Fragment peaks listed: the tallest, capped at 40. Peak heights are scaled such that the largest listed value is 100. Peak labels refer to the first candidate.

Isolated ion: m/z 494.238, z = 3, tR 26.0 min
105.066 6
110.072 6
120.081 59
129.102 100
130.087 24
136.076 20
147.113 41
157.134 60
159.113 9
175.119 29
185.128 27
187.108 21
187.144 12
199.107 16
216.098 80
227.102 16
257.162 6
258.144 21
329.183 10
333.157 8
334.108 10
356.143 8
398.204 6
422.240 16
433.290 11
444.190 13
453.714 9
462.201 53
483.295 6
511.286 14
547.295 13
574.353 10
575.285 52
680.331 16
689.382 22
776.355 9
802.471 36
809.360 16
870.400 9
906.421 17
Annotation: 147.113: y1, 422.240: y3, 680.331: y5, 809.360: y6, 906.421: y7, 453.714: y7^2, 333.157: b3, 462.201: b4, 575.285: b5, 129.102: y1-18, 130.087: y1-17, 257.162: y2-18, 258.144: y2-17, 398.204: b4-64, 444.190: b4-18, 511.286: b5-64, 547.295: a5, 334.108: int GM[+15.9949]E, 356.143: int PEE, 120.081: F immonium
Proposed peptide: KGM[+15.9949]ELPEEEFQK (confidence 0.99)
Matched intensity: 55%
Bond coverage: 7 of 11
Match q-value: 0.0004
From protein: Thimet oligopeptidase (LMXM_26_1570, E9AYD6)
Location: 153-164
Taxon: Leishmania mexicana
Measured neutral mass: 1479.692 Da
Order taken from the database: K1-M3, F10-Q11

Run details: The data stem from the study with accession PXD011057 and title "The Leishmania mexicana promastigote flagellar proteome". organism=Leishmania mexicana MHOM/GT/2001/U1103. The study defines the protein composition of the Leishmania mexicana promastigote flagellum. Promastigotes were deflagellated by calcium shock and mechanical shearing; isolated flagella and deflagellated cell bodies were each split into detergent-soluble and detergent-insoluble fractions, and the four fractions were compared by label-free spectral index quantitation (SINQ) to find proteins enriched in each. Sample details: run type: fraction series; time: promastigote stage; material: deflagellated cell bodies; extract: detergent-soluble (1% octylglucoside supernatant); fraction: gel slice 3. The digesting enzyme was trypsin. Note that the instrument was Q Exactive.